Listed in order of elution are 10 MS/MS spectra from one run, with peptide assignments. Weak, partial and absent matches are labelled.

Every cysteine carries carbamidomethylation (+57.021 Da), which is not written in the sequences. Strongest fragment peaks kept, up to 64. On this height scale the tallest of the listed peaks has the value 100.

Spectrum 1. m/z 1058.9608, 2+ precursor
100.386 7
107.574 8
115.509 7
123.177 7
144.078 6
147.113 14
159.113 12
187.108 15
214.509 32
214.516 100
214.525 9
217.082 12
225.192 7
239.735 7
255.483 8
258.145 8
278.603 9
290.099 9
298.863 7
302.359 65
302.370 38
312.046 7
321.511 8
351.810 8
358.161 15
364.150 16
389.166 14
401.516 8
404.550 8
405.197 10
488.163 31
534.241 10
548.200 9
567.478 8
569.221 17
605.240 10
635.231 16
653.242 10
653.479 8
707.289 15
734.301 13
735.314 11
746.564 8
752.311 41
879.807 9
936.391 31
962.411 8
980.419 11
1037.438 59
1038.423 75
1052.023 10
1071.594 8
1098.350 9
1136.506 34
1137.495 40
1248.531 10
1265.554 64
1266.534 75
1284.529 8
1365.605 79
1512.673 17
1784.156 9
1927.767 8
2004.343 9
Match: no peptide assigned
Neutral mass: 2115.907 Da

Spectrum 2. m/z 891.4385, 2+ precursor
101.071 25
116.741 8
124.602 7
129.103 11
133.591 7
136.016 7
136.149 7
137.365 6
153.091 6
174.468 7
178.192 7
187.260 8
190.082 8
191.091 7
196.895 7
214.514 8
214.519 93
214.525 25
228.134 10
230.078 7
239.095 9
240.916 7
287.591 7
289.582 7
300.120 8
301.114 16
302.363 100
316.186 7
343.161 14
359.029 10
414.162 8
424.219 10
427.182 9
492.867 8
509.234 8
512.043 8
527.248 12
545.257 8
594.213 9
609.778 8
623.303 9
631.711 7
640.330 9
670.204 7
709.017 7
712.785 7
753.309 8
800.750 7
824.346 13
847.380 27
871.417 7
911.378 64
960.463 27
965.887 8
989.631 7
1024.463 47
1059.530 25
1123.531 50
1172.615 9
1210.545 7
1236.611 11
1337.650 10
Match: LNDTTIVISAM(ox)ASDEGK via the M+1 peak, probability 0.99
Modified residues: oxidation on M11
From protein: Large ribosomal subunit protein bL9 (rplI, Q5ZV51)
Protein positions: 72-88
Neutral mass: 1780.862 Da (M+1 peak)
Fragment ions:
101.071 25 unassigned
116.741 8 unassigned
124.602 7 unassigned
129.103 11 y1-H2O+
133.591 7 unassigned
136.016 7 unassigned
136.149 7 unassigned
137.365 6 unassigned
153.091 6 unassigned
174.468 7 unassigned
178.192 7 unassigned
187.260 8 unassigned
190.082 8 unassigned
191.091 7 unassigned
196.895 7 unassigned
214.514 8 unassigned
214.519 93 unassigned
214.525 25 unassigned
228.134 10 b2+
230.078 7 unassigned
239.095 9 unassigned
240.916 7 unassigned
287.591 7 unassigned
289.582 7 unassigned
300.120 8 unassigned
301.114 16 unassigned
302.363 100 unassigned
316.186 7 internal TTI
343.161 14 b3+
359.029 10 unassigned
414.162 8 unassigned
424.219 10 unassigned
427.182 9 b4-NH3+
492.867 8 unassigned
509.234 8 unassigned
512.043 8 unassigned
527.248 12 b5-H2O+
545.257 8 b5+
594.213 9 unassigned
609.778 8 unassigned
623.303 9 unassigned
631.711 7 unassigned
640.330 9 b6-H2O+
670.204 7 unassigned
709.017 7 unassigned
712.785 7 unassigned
753.309 8 y7+
800.750 7 unassigned
824.346 13 y8+
847.380 27 y9-CH4SO+
871.417 7 unassigned
911.378 64 y9+
960.463 27 y10-CH4SO+
965.887 8 unassigned
989.631 7 unassigned
1024.463 47 y10+
1059.530 25 y11-CH4SO+
1123.531 50 y11+
1172.615 9 y12-CH4SO+
1210.545 7 unassigned
1236.611 11 y12+
1337.650 10 y13+

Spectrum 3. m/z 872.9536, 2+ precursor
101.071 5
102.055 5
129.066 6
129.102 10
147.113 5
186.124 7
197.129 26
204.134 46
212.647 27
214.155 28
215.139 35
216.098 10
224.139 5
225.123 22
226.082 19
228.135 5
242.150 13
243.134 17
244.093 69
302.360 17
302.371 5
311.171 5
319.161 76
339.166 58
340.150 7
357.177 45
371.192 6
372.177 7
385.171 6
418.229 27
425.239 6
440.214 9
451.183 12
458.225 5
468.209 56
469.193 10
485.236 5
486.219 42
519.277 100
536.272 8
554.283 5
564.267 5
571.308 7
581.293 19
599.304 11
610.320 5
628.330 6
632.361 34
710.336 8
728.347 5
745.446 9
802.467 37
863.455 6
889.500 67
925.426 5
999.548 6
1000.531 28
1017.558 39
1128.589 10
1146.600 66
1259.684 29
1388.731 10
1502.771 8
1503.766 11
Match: Q(deam)INELEQSGLITVDGK, probability 0.95
Modified residues: deamidation on Q1
Neutral mass: 1743.893 Da
Fragment ions:
101.071 5 immonium Q
102.055 5 a1+
129.066 6 unassigned
129.102 10 y1-H2O+
147.113 5 y1+
186.124 7 y2-H2O+
197.129 26 unassigned
204.134 46 y2+
212.647 27 unassigned
214.155 28 unassigned
215.139 35 a2+
216.098 10 internal QS
224.139 5 unassigned
225.123 22 b2-H2O+
226.082 19 internal NE-H2O
228.135 5 internal IN
242.150 13 unassigned
243.134 17 b2+
244.093 69 internal NE
302.360 17 unassigned
302.371 5 unassigned
311.171 5 unassigned
319.161 76 y3+
339.166 58 b3-H2O+
340.150 7 b3-NH3+
357.177 45 b3+
371.192 6 internal LEQ
372.177 7 internal ELE
385.171 6 unassigned
418.229 27 y4+
425.239 6 unassigned
440.214 9 unassigned
451.183 12 unassigned
458.225 5 a4+
468.209 56 b4-H2O+
469.193 10 b4-NH3+
485.236 5 unassigned
486.219 42 b4+
519.277 100 y5+
536.272 8 unassigned
554.283 5 unassigned
564.267 5 unassigned
571.308 7 a5+
581.293 19 b5-H2O+
599.304 11 b5+
610.320 5 unassigned
628.330 6 unassigned
632.361 34 y6+
710.336 8 b6-H2O+
728.347 5 b6+
745.446 9 y7+
802.467 37 y8+
863.455 6 unassigned
889.500 67 y9+
925.426 5 b8-H2O+
999.548 6 y10-H2O+
1000.531 28 y10-NH3+
1017.558 39 y10+
1128.589 10 y11-H2O+
1146.600 66 y11+
1259.684 29 y12+
1388.731 10 y13+
1502.771 8 y14+
1503.766 11 y14+ iso1

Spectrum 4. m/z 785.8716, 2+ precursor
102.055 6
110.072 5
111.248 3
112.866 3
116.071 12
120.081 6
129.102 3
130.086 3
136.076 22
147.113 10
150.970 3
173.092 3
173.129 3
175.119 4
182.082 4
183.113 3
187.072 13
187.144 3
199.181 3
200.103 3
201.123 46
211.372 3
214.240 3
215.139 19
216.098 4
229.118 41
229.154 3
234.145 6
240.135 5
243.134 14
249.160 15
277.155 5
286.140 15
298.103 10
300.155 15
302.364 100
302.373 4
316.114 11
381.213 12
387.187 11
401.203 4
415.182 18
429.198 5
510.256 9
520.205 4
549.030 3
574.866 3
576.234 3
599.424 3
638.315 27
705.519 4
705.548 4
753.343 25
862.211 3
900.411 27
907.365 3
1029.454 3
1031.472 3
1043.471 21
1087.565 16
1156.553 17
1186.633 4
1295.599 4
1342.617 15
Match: VEGEIE(me)FDGAEFSK, probability 0.90
Modified residues: methylation on E6
Neutral mass: 1569.729 Da
Fragment ions:
102.055 6 immonium E
110.072 5 unassigned
111.248 3 unassigned
112.866 3 unassigned
116.071 12 unassigned
120.081 6 immonium F
129.102 3 y1-H2O+
130.086 3 y1-NH3+
136.076 22 unassigned
147.113 10 y1+
150.970 3 unassigned
173.092 3 unassigned
173.129 3 unassigned
175.119 4 unassigned
182.082 4 unassigned
183.113 3 unassigned
187.072 13 internal EG
187.144 3 unassigned
199.181 3 unassigned
200.103 3 unassigned
201.123 46 a2+
211.372 3 unassigned
214.240 3 unassigned
215.139 19 internal EI-CO
216.098 4 unassigned
229.118 41 b2+
229.154 3 unassigned
234.145 6 y2+
240.135 5 unassigned
243.134 14 internal EI
249.160 15 unassigned
277.155 5 unassigned
286.140 15 b3+
298.103 10 internal EGE-H2O
300.155 15 internal GEI
302.364 100 unassigned
302.373 4 unassigned
316.114 11 internal EGE
381.213 12 y3+
387.187 11 a4+
401.203 4 unassigned
415.182 18 b4+
429.198 5 internal EGEI
510.256 9 y4+
520.205 4 unassigned
549.030 3 unassigned
574.866 3 unassigned
576.234 3 unassigned
599.424 3 unassigned
638.315 27 y6+
705.519 4 unassigned
705.548 4 unassigned
753.343 25 y7+
862.211 3 unassigned
900.411 27 y8+
907.365 3 unassigned
1029.454 3 unassigned
1031.472 3 unassigned
1043.471 21 y9+
1087.565 16 unassigned
1156.553 17 y10+
1186.633 4 unassigned
1295.599 4 unassigned
1342.617 15 y12+

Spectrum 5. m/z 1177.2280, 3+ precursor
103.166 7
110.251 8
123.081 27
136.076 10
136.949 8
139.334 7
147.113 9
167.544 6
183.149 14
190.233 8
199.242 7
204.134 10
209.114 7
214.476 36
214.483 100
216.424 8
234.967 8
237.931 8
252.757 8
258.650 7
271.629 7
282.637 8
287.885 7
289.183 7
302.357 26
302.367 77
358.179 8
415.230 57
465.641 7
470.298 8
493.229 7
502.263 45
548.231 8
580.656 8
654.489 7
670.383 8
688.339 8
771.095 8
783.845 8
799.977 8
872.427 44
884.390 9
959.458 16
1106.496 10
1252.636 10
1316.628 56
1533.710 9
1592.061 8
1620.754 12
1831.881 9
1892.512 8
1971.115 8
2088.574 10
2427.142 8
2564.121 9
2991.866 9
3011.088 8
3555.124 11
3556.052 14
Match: YSLEVADADGHNPQSLLVSSEPIM(ox)SPSWSPNGK via the M+1 peak, probability 0.85
Modified residues: oxidation on M24
From protein: Tol-Pal system protein TolB (tolB, Q5ZV69)
Protein positions: 168-200
Neutral mass: 3528.662 Da (M+1 peak)
Fragment ions:
103.166 7 unassigned
110.251 8 unassigned
123.081 27 unassigned
136.076 10 immonium Y
136.949 8 unassigned
139.334 7 unassigned
147.113 9 y1+
167.544 6 unassigned
183.149 14 unassigned
190.233 8 unassigned
199.242 7 unassigned
204.134 10 y2+
209.114 7 unassigned
214.476 36 unassigned
214.483 100 unassigned
216.424 8 unassigned
234.967 8 unassigned
237.931 8 unassigned
252.757 8 unassigned
258.650 7 unassigned
271.629 7 unassigned
282.637 8 unassigned
287.885 7 unassigned
289.183 7 unassigned
302.357 26 unassigned
302.367 77 unassigned
358.179 8 internal PIM(ox)
415.230 57 y4+
465.641 7 unassigned
470.298 8 unassigned
493.229 7 b4+
502.263 45 y5+
548.231 8 unassigned
580.656 8 unassigned
654.489 7 unassigned
670.383 8 unassigned
688.339 8 y6+
771.095 8 unassigned
783.845 8 b15-H2O++
799.977 8 unassigned
872.427 44 y8+
884.390 9 unassigned
959.458 16 y9+
1106.496 10 y10+
1252.636 10 y12-CH4SO+
1316.628 56 y12+
1533.710 9 unassigned
1592.061 8 unassigned
1620.754 12 unassigned
1831.881 9 y17+
1892.512 8 unassigned
1971.115 8 unassigned
2088.574 10 unassigned
2427.142 8 unassigned
2564.121 9 unassigned
2991.866 9 unassigned
3011.088 8 unassigned
3555.124 11 unassigned
3556.052 14 unassigned

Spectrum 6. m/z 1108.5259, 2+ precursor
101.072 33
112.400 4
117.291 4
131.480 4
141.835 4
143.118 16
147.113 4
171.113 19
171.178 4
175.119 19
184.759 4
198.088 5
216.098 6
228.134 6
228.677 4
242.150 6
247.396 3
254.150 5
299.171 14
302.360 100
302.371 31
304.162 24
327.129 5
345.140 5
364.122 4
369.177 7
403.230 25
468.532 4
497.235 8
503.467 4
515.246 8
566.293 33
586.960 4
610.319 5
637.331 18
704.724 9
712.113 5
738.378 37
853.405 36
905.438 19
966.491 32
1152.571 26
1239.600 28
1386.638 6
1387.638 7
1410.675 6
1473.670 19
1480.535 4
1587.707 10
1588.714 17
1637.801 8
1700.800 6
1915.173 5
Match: GLQSELNSM(ox)SWIDTAYVER via the M+1 peak, probability 0.99
Modified residues: oxidation on M9
From protein: Cell division protein FtsQ (ftsQ, A0A2S6EV54)
Protein positions: 77-95
Neutral mass: 2215.037 Da (M+1 peak)
Fragment ions:
101.072 33 immonium Q
112.400 4 unassigned
117.291 4 unassigned
131.480 4 unassigned
141.835 4 unassigned
143.118 16 a2+
147.113 4 unassigned
171.113 19 b2+
171.178 4 unassigned
175.119 19 y1+
184.759 4 unassigned
198.088 5 internal QS-H2O
216.098 6 internal QS
228.134 6 internal LN
228.677 4 unassigned
242.150 6 internal LQ
247.396 3 unassigned
254.150 5 unassigned
299.171 14 b3+
302.360 100 unassigned
302.371 31 unassigned
304.162 24 y2+
327.129 5 internal QSE-H2O
345.140 5 internal QSE
364.122 4 unassigned
369.177 7 b4-NH3+
403.230 25 y3+
468.532 4 unassigned
497.235 8 b5-H2O+
503.467 4 unassigned
515.246 8 b5+
566.293 33 y4+
586.960 4 unassigned
610.319 5 b6-H2O+
637.331 18 y5+
704.724 9 unassigned
712.113 5 unassigned
738.378 37 y6+
853.405 36 y7+
905.438 19 unassigned
966.491 32 y8+
1152.571 26 y9+
1239.600 28 y10+
1386.638 6 y11+
1387.638 7 y11+ iso1
1410.675 6 unassigned
1473.670 19 y12+
1480.535 4 unassigned
1587.707 10 y13+
1588.714 17 y13+ iso1
1637.801 8 unassigned
1700.800 6 y14+
1915.173 5 unassigned

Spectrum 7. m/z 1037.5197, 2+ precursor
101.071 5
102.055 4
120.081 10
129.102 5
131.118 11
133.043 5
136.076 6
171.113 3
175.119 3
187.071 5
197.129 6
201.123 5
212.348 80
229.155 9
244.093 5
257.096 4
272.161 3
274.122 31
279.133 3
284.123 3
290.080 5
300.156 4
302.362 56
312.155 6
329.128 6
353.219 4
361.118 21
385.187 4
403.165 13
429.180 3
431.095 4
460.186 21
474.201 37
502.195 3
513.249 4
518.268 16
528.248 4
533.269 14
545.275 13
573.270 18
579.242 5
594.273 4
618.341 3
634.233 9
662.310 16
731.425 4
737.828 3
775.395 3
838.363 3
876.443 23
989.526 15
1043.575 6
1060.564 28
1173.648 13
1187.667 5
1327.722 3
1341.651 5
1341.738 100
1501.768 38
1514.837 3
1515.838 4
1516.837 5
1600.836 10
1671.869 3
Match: LCEAVCPALAITIESE(me)QR, probability 0.85
Modified residues: methylation on E16
From protein: NADH-quinone oxidoreductase subunit I (nuoI, Q5ZRU6)
Protein positions: 72-89
Neutral mass: 2073.025 Da
Fragment ions:
101.071 5 immonium Q
102.055 4 immonium E
120.081 10 unassigned
129.102 5 unassigned
131.118 11 unassigned
133.043 5 immonium C(cam)
136.076 6 unassigned
171.113 3 internal AV
175.119 3 y1+
187.071 5 unassigned
197.129 6 unassigned
201.123 5 unassigned
212.348 80 unassigned
229.155 9 unassigned
244.093 5 unassigned
257.096 4 unassigned
272.161 3 unassigned
274.122 31 b2+
279.133 3 unassigned
284.123 3 unassigned
290.080 5 internal CE
300.156 4 internal EAV
302.362 56 unassigned
312.155 6 unassigned
329.128 6 internal CPA
353.219 4 internal PALA
361.118 21 internal CEA
385.187 4 unassigned
403.165 13 b3+
429.180 3 unassigned
431.095 4 unassigned
460.186 21 internal CEAV
474.201 37 b4+
502.195 3 unassigned
513.249 4 unassigned
518.268 16 unassigned
528.248 4 unassigned
533.269 14 y4+
545.275 13 a5+
573.270 18 b5+
579.242 5 unassigned
594.273 4 unassigned
618.341 3 unassigned
634.233 9 unassigned
662.310 16 y5+
731.425 4 unassigned
737.828 3 unassigned
775.395 3 y6+
838.363 3 unassigned
876.443 23 y7+
989.526 15 y8+
1043.575 6 unassigned
1060.564 28 y9+
1173.648 13 y10+
1187.667 5 unassigned
1327.722 3 unassigned
1341.651 5 unassigned
1341.738 100 y12+
1501.768 38 y13+
1514.837 3 unassigned
1515.838 4 unassigned
1516.837 5 unassigned
1600.836 10 y14+
1671.869 3 y15+

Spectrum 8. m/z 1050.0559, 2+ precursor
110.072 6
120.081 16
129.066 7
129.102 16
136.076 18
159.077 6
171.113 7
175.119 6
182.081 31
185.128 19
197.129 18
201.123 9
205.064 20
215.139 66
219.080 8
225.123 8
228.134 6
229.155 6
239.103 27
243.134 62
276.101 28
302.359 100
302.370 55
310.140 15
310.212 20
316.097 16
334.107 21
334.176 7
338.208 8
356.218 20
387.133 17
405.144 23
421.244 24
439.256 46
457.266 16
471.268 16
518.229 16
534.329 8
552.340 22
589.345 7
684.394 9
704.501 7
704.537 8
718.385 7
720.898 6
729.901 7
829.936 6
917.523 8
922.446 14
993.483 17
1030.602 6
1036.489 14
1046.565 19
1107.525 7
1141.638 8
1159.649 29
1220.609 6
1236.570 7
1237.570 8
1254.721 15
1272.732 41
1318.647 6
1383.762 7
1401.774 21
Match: EILTLNPHQLIEGM(ox)AIAGY, probability 0.90
Modified residues: oxidation on M14
Neutral mass: 2098.097 Da
Specificity: one end was not made by the enzyme
Fragment ions:
110.072 6 immonium H
120.081 16 unassigned
129.066 7 internal AG
129.102 16 unassigned
136.076 18 immonium Y
159.077 6 unassigned
171.113 7 unassigned
175.119 6 unassigned
182.081 31 y1+
185.128 19 internal AI
197.129 18 unassigned
201.123 9 unassigned
205.064 20 internal GM(ox)
215.139 66 a2+
219.080 8 internal M(ox)A
225.123 8 b2-H2O+
228.134 6 internal LN
229.155 6 unassigned
239.103 27 y2+
243.134 62 b2+
276.101 28 internal GM(ox)A
302.359 100 unassigned
302.370 55 unassigned
310.140 15 y3+
310.212 20 unassigned
316.097 16 internal EGM(ox)-H2O
334.107 21 internal EGM(ox)
334.176 7 unassigned
338.208 8 b3-H2O+
356.218 20 b3+
387.133 17 unassigned
405.144 23 internal EGM(ox)A
421.244 24 unassigned
439.256 46 b4-H2O+
457.266 16 b4+
471.268 16 unassigned
518.229 16 unassigned
534.329 8 unassigned
552.340 22 b5-H2O+
589.345 7 internal PHQLI
684.394 9 b6+
704.501 7 unassigned
704.537 8 unassigned
718.385 7 internal PHQLIE
720.898 6 b13-H2O++
729.901 7 b13++
829.936 6 b15-H2O++
917.523 8 unassigned
922.446 14 unassigned
993.483 17 unassigned
1030.602 6 unassigned
1036.489 14 unassigned
1046.565 19 b9+
1107.525 7 unassigned
1141.638 8 b10-H2O+
1159.649 29 b10+
1220.609 6 unassigned
1236.570 7 unassigned
1237.570 8 unassigned
1254.721 15 b11-H2O+
1272.732 41 b11+
1318.647 6 y12+
1383.762 7 b12-H2O+
1401.774 21 b12+

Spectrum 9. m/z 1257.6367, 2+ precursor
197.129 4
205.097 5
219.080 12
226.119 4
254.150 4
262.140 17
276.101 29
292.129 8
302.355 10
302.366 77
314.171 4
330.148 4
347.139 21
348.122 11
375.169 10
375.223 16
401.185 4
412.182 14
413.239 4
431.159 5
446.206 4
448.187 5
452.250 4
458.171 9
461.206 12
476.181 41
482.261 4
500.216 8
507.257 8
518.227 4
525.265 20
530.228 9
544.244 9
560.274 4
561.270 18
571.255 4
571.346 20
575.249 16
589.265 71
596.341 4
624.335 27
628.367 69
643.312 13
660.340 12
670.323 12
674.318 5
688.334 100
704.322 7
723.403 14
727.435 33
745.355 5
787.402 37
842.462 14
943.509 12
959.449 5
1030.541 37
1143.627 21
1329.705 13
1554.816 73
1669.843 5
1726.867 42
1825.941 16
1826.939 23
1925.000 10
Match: GAM(ox)AELVVGDPQWLSTDVGPVIDK via the M+1 peak, probability 0.99
Modified residues: oxidation on M3
Neutral mass: 2513.259 Da (M+1 peak)
Fragment ions:
197.129 4 internal PV
205.097 5 unassigned
219.080 12 internal AM(ox)
226.119 4 internal PQ
254.150 4 internal VGP
262.140 17 y2+
276.101 29 b3+
292.129 8 unassigned
302.355 10 unassigned
302.366 77 unassigned
314.171 4 internal AEL
330.148 4 unassigned
347.139 21 b4+
348.122 11 internal M(ox)AE
375.169 10 unassigned
375.223 16 y3+
401.185 4 unassigned
412.182 14 b5-CH4SO+
413.239 4 internal AELV
431.159 5 unassigned
446.206 4 unassigned
448.187 5 a5+
452.250 4 unassigned
458.171 9 b5-H2O+
461.206 12 internal M(ox)AEL
476.181 41 b5+
482.261 4 unassigned
500.216 8 unassigned
507.257 8 unassigned
518.227 4 unassigned
525.265 20 b6-CH4SO+
530.228 9 unassigned
544.244 9 unassigned
560.274 4 unassigned
561.270 18 a6+
571.255 4 b6-H2O+
571.346 20 y5+
575.249 16 unassigned
589.265 71 b6+
596.341 4 unassigned
624.335 27 b7-CH4SO+
628.367 69 y6+
643.312 13 unassigned
660.340 12 a7+
670.323 12 b7-H2O+
674.318 5 unassigned
688.334 100 b7+
704.322 7 unassigned
723.403 14 b8-CH4SO+
727.435 33 y7+
745.355 5 unassigned
787.402 37 b8+
842.462 14 y8+
943.509 12 y9+
959.449 5 b10+
1030.541 37 y10+
1143.627 21 y11+
1329.705 13 y12+
1554.816 73 y14+
1669.843 5 y15+
1726.867 42 y16+
1825.941 16 y17+
1826.939 23 y17+ iso1
1925.000 10 y18+

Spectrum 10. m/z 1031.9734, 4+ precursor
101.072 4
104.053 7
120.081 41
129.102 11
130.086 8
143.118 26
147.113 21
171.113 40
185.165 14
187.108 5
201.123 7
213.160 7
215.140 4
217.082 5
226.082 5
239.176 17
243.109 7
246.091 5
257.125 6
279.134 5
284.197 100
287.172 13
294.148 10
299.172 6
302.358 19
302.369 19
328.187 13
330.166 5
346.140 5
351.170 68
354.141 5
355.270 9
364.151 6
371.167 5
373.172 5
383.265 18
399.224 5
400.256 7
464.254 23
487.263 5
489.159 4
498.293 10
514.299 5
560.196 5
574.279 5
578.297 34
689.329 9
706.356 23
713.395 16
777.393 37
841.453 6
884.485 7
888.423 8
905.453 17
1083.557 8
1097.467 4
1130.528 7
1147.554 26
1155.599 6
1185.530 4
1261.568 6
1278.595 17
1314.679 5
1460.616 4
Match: GIIVDSGNDACVAMAEHLGGSENAFTDIMNQQAQNLGM(ox)K via the M+2 peak, probability 0.65; alternatively GIIVDSGN(deam)DACVAMAEHLGGSENAFTDIMNQQAQNLGM(ox)K via the M+1 peak, probability 0.15; alternatively GIIVDSGNDACVAMAEHLGGSEN(deam)AFTDIMNQQAQNLGM(ox)K via the M+1 peak, probability 0.10
Neutral mass: 4123.864 Da (M+2 peak)
Fragment ions (first sequence):
101.072 4 immonium Q
104.053 7 immonium M
120.081 41 immonium F
129.102 11 y1-H2O+
130.086 8 y1-NH3+
143.118 26 a2+
147.113 21 y1+
171.113 40 b2+
185.165 14 internal IV-CO
187.108 5 unassigned
201.123 7 unassigned
213.160 7 internal IV
215.140 4 unassigned
217.082 5 internal SE
226.082 5 unassigned
239.176 17 unassigned
243.109 7 internal NQ
246.091 5 internal MN
257.125 6 internal QQ
279.134 5 unassigned
284.197 100 b3+
287.172 13 y3-CH4SO+
294.148 10 y2+
299.172 6 unassigned
302.358 19 unassigned
302.369 19 unassigned
328.187 13 internal IVD
330.166 5 internal TDI
346.140 5 internal FTD-H2O
351.170 68 y3+
354.141 5 unassigned
355.270 9 a4+
364.151 6 internal FTD
371.167 5 internal NQQ
373.172 5 unassigned
383.265 18 b4+
399.224 5 unassigned
400.256 7 y4-CH4SO+
464.254 23 y4+
487.263 5 unassigned
489.159 4 unassigned
498.293 10 b5+
514.299 5 y5-CH4SO+
560.196 5 unassigned
574.279 5 y10++
578.297 34 y5+
689.329 9 y6-NH3+
706.356 23 y6+
713.395 16 y7-CH4SO+
777.393 37 y7+
841.453 6 y8-CH4SO+
884.485 7 unassigned
888.423 8 y8-NH3+
905.453 17 y8+
1083.557 8 y10-CH4SO+
1097.467 4 unassigned
1130.528 7 y10-NH3+
1147.554 26 y10+
1155.599 6 unassigned
1185.530 4 unassigned
1261.568 6 y11-NH3+
1278.595 17 y11+
1314.679 5 unassigned
1460.616 4 unassigned

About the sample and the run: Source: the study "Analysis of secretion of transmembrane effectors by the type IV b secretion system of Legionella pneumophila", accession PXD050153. Derived from Legionella pneumophila. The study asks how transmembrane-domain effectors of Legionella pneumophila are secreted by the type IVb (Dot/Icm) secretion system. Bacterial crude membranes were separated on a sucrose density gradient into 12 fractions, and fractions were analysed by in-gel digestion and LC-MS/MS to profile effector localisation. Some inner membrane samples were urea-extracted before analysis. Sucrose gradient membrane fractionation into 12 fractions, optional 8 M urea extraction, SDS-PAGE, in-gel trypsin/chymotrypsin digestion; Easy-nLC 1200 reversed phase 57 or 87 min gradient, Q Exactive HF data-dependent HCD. The protease here was trypsin. For these spectra the fragmentation method was HCD.